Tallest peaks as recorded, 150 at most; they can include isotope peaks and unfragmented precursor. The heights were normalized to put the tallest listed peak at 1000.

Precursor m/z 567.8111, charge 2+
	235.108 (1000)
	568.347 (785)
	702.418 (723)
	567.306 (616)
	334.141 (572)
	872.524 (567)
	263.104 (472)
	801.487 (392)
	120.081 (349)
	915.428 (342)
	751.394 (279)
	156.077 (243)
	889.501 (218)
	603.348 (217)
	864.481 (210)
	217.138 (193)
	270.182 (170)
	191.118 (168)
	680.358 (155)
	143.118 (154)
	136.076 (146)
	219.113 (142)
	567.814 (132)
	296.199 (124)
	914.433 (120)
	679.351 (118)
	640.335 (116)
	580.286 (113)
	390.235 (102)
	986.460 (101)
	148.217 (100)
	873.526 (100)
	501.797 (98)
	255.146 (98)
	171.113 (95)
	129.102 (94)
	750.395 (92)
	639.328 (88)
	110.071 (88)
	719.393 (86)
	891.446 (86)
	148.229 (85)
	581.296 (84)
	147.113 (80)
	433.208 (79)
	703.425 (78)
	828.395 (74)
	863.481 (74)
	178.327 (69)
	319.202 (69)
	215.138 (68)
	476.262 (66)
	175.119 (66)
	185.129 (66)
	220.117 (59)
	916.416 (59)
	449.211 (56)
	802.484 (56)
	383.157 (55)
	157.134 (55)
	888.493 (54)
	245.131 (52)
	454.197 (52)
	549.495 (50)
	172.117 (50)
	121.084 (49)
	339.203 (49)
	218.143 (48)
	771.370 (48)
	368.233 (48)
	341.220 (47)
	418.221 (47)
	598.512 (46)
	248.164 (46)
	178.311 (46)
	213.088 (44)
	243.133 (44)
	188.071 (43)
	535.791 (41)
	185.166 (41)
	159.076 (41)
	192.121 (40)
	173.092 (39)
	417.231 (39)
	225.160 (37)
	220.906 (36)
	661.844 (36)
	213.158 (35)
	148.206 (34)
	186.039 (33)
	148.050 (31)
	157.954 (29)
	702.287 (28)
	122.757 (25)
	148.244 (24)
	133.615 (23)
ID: DFAVVNVAATK
Confidence in the match: confident
Modified residues: none | Theoretical neutral mass: 1133.6081 Da | Precursor error: -0.4 ppm | Share of listed intensity explained: 47% | Bonds covered: 8 of 10 | Residues whose order the peaks leave open: D1-F2, N6-V7
Ion assignments: imm. F = 120.081 | imm. F isotope = 121.084 | y1-H2O = 129.102 | internal-AV-CO = 143.118 | y1 = 147.113 | internal-AV = 171.113 | internal-AT = 173.092 | internal-FA-CO = 191.118 | internal-FA-CO isotope = 192.121 | internal-FA = 219.113 | a2 = 235.108 | y2 = 248.164 | b2 = 263.104 | internal-AVV = 270.182 | y3 = 319.202 | b3 = 334.141 | y4 = 390.235 | b4 = 433.208 | prec++ = 567.814 | y6 = 603.348 | y7 = 702.418 | y7 isotope = 703.425 | y8 = 801.487 | y8 isotope = 802.484 | y9 = 872.524 | y9 isotope = 873.526

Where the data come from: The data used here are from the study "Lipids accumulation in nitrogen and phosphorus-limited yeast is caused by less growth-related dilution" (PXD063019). Organisms in this study: Yarrowia lipolytica and Rhodotorula toruloides. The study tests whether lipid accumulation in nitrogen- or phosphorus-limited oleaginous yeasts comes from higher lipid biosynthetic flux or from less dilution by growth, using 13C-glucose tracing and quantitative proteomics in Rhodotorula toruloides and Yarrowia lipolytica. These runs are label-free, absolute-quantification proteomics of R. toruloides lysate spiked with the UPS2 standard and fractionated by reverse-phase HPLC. Cryomilled cells lysed in SDS, reduced, NEM-alkylated, methanol-chloroform precipitated, UPS2 spiked, LysC/trypsin digested, medium-pH reverse-phase fractionated into 24 fractions; label-free DDA on nLC-1200 with Orbitrap Fusion Lumos, 90-min gradient. Conditions of this sample: strain: IFO0880; material: cells; method: label-free data-dependent acquisition, Orbitrap Fusion Lumos. The proteins underwent trypsin digestion. The peptide ions were fragmented by HCD.